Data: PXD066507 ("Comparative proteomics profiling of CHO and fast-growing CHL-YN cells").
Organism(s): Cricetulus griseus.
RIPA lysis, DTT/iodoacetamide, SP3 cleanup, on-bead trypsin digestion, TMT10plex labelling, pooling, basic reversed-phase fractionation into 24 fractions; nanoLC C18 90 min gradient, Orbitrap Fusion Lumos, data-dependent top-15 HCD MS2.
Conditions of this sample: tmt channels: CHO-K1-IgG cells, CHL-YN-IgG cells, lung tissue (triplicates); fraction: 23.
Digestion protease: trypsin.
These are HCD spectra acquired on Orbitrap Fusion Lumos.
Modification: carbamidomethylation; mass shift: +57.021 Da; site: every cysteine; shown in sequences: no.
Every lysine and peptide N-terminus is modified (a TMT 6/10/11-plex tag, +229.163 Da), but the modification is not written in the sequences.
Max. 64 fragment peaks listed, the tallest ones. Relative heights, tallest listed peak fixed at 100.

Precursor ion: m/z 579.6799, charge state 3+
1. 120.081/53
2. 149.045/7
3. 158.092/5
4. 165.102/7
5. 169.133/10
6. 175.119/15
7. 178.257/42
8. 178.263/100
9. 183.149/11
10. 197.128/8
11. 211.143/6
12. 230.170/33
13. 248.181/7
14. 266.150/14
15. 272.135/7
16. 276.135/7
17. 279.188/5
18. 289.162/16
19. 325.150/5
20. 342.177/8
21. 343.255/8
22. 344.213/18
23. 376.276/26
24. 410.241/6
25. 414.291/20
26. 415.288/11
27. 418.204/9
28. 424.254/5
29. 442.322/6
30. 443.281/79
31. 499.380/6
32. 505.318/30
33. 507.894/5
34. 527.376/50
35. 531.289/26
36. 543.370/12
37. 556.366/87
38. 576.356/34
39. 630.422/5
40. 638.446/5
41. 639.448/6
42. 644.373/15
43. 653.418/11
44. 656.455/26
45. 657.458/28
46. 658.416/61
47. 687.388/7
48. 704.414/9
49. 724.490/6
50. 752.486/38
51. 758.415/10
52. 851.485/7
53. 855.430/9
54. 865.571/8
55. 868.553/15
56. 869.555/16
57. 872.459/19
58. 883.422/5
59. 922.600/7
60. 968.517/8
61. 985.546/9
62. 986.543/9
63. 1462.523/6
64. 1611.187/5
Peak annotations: 158.092 is y1-NH3 | 175.119 is y1 | 230.170 is tag ion | 266.150 is y4++ | 272.135 is y2-NH3 | 289.162 is y2 | 342.177 is int(LNN) | 344.213 is b1 | 415.288 is a2 | 418.204 is y3 | 424.254 is int(PVLN) | 443.281 is b2 | 531.289 is y4 | 556.366 is b3 | 644.373 is y5 | 653.418 is b4 | 724.490 is a5 | 752.486 is b5 | 758.415 is y6 | 855.430 is y7-NH3 | 865.571 is b6 | 872.459 is y7 | 968.517 is y8-NH3 | 985.546 is y8 | 986.543 is y8 13C
Peptide: NVLPVLNNLLENR
Confidence: 0.99
Other candidates: none
PTMs: only the fixed ones | Precursor error: +1.8 ppm | Intensity explained: 41% | Cleavages seen: 12 of 12 | Order not shown by the fragments: none